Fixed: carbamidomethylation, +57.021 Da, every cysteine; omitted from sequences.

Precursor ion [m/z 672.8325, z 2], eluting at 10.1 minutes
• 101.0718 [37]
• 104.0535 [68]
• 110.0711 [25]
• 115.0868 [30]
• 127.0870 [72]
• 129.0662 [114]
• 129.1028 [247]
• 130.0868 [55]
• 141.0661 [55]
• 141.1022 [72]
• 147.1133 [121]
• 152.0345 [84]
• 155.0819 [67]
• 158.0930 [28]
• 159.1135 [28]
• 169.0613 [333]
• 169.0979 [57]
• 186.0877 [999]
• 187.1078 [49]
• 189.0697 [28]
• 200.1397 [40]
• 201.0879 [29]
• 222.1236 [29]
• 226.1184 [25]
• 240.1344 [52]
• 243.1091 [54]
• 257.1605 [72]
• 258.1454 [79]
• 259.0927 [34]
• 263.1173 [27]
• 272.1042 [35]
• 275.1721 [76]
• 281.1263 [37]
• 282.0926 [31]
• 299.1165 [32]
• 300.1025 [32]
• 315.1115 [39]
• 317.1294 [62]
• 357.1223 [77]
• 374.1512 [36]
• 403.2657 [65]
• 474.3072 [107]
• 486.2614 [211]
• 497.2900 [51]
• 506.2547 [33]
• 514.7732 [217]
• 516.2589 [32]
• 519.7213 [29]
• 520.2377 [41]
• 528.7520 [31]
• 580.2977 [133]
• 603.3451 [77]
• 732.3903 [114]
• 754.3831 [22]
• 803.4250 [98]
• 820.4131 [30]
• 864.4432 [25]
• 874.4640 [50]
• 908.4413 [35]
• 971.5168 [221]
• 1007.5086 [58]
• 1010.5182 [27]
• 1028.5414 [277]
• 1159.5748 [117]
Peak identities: {"y1 +K": 147.1133, "y2 +Q": 275.1721, "y3 +K": 403.2657, "y4 +A": 474.3072, "y5 +E": 603.3451, "y6 +E": 732.3903, "y7 +A": 803.4250, "y8 +A": 874.4640, "y9 +P": 971.5168, "y9 2+": 486.2614, "y10 +G": 1028.5414, "y10 2+": 514.7732, "y11 +M": 1159.5748, "y11 2+": 580.2977, "b2 +GQ": 186.0877, "b3 +M": 317.1294, "b4 +G": 374.1512, "y1-H2O": 129.1028, "y1-NH3": 130.0868, "y2-H2O": 257.1605, "y2-NH3": 258.1454, "y10-H2O": 1010.5182, "y10-NH3 2+": 506.2547, "b2-NH3": 169.0613, "b3-H2O": 299.1165, "b3-NH3": 300.1025, "b4-NH3": 357.1223, "a2": 158.0930, "int. GP-CO": 127.0870, "int. PA-CO": 141.1022, "int. GP": 155.0819, "int. PA": 169.0979, "int. MG": 189.0697, "int. AK": 200.1397, "int. AE": 201.0879, "int. GPA": 226.1184, "int. PAA": 240.1344, "int. EE": 259.0927, "Imm-Q": 101.0718, "Imm-M": 104.0535}
Peptide: GQMGPAAEEAKQK (0.99)
PTMs: none | Theoretical neutral mass: 1343.6503 Da | Matched intensity: 82% | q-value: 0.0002 | Order taken from the database: G1-Q2

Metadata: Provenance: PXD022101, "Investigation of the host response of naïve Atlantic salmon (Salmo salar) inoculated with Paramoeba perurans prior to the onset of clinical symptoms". The sample derives from Salmo salar. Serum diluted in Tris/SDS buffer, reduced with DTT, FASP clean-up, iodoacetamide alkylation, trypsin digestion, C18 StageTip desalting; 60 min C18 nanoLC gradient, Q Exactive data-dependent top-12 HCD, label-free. Conditions of this sample: material: blood serum. Protease for the digest: trypsin. Recorded with HCD fragmentation (instrument: Q Exactive).